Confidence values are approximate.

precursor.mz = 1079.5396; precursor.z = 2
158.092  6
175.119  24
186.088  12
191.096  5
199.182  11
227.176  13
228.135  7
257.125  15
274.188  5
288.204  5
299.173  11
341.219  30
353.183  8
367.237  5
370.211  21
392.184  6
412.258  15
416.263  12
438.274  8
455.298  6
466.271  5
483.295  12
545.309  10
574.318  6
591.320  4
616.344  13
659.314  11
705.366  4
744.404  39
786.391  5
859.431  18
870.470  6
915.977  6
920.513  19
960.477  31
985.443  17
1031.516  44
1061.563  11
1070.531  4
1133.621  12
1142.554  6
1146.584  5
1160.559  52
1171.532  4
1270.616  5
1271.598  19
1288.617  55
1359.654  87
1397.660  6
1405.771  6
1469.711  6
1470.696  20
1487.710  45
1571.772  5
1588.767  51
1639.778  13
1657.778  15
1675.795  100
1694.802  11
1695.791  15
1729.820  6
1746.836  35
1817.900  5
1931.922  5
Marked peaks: 175.119 y1+ +R | 288.204 y2+ +L | 416.263 y3+ +Q | 545.309 y4+ +E | 616.344 y5+ +A | 744.404 y6+ +Q | 859.431 y7+ +D | 960.477 y8+ +T | 1031.516 y9+ +A | 1160.559 y10+ +E | 1288.617 y11+ +Q | 1359.654 y12+ +A | 1487.710 y13+ +Q | 1588.767 y14+ +T | 1675.795 y15+ +S | 1746.836 y16+ +A | 1931.922 y18+ +NA | 227.176 b2+ +LL | 341.219 b3+ +N | 412.258 b4+ +A | 483.295 b5+ +A | 870.470 b9+ | 158.092 y1-NH3+ | 1142.554 y10-H2O+ | 1270.616 y11-H2O+ | 1271.598 y11-NH3+ | 1469.711 y13-H2O+ | 1470.696 y13-NH3+ | 1657.778 y15-H2O+ | 1729.820 y16-NH3+ | 466.271 b5-NH3+ | 1397.660 b14-NH3+ | 199.182 a2+ | 455.298 a5+ | 1070.531 precursor-H2O++ | 186.088 internal NA | 228.135 internal LN | 257.125 internal NAA | 299.173 internal LNA | 370.211 internal LNAA
Peptide candidates:
  LLNAASTQAQEATDQAEQLR (prob. 0.99)
Chemical formula: C88H148N28O35
Error: -0.7 ppm
Share of listed intensity explained: 82%
Bond coverage: 18 of 19
Source protein: Large Ala/Glu-rich protein (SRIMR7_12445, A0ABY3YYP5)
Residues whose order the peaks leave open: none

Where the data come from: The biological source of the sample is Streptomyces rimosus subsp. rimosus. The proteins underwent trypsin digestion. The peptides were measured on Q Exactive HF. Fragments with a clear isotope pattern were recalculated as singly charged ions.